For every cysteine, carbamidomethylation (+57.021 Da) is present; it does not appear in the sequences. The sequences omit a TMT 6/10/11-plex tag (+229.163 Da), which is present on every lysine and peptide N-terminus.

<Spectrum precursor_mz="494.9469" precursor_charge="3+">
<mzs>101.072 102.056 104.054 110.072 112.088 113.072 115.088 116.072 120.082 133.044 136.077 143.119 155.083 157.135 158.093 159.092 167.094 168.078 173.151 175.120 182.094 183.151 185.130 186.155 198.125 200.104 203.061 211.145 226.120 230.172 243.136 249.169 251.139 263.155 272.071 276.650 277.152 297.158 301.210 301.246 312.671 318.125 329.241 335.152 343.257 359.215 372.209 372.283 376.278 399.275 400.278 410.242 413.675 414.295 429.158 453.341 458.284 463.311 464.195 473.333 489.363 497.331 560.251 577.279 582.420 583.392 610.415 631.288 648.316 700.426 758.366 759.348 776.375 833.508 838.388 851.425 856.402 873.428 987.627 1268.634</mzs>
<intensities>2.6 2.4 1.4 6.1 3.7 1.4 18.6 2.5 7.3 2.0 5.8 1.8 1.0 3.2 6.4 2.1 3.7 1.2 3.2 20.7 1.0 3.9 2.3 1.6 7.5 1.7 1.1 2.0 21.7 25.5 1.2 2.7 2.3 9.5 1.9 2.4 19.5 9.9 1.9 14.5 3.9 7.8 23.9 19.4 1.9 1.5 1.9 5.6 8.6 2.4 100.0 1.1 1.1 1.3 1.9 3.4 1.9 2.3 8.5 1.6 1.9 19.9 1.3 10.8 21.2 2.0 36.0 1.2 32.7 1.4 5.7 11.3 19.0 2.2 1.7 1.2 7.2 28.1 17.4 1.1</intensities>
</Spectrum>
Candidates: {"VAPIPQALECR": "almost certain, 99%"}
Chemical formula: C62[13C]4H112N17[15N]O18S | Mass error: -2.6 ppm | Share of listed intensity explained: 75% | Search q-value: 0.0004 | Protein: Malate synthase (aceB, Q0K9K7) | Protein positions: 78-88 | Taxon: Cupriavidus necator | Order not shown by the fragments: none
Fragment ions: b2 = 400.278 | b4 = 610.415 | y5 = 648.316 | y7 = 873.428 | cleaved tag = 230.172 | b1 = 329.241 | int(PQ) = 226.120 | a4 = 582.420 | y1 = 175.120 | b3 = 497.331 | y2 = 335.152 | y6 = 776.375 | a1 = 301.246 | y6-NH3 = 759.348 | y4 = 577.279 | int(PQA) = 297.158 | y3 = 464.195 | y2-NH3 = 318.125 | int(PQ-CO) = 198.125 | y7-NH3 = 856.402 | y1-NH3 = 158.093 | y6-H2O = 758.366 | a2 = 372.283 | int(PI-CO) = 183.151 | Imm-R-NH3 = 112.088 | int(AL-CO) = 157.135 | Imm-Q = 101.072 | Imm-E = 102.056 | int(AL) = 185.130 | Imm-C(cam) = 133.044 | int(PI) = 211.145 | int(QA) = 200.104 | y4-NH3 = 560.251 | y5-NH3 = 631.288 | y2++ = 168.078 | int(LE) = 243.136 | int(IPQA) = 410.242

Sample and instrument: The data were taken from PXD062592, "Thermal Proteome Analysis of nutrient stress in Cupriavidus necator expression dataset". The biological source of the sample is Cupriavidus necator H16. Experimental condition: strain: H16; material: cells. The proteins had been digested by trypsin. Acquisition was done on Q Exactive. Where isotope peaks gave a fragment's charge, it was converted to its singly charged m/z.